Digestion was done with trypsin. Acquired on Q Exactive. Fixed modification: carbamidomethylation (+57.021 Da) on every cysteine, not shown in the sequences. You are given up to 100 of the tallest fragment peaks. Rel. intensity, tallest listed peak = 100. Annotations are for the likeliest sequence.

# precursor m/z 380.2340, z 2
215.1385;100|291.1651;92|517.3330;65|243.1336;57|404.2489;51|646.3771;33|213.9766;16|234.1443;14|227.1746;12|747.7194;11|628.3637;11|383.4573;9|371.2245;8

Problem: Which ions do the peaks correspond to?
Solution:
y2 234.1443
y3 291.1651
y4 404.2489
y5 517.3330
y6 646.3771
b2 243.1336
y6-H2O 628.3637
a2 215.1385
p-H2O²⁺ 371.2245
int LL 227.1746

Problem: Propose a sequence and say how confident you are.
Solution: {"LELLGSK": "99%"}

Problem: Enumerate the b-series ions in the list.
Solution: b2.

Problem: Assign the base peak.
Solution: Peak m/z 215.1385 -> a2: the first 2 residues (LE), charge 1+, minus CO.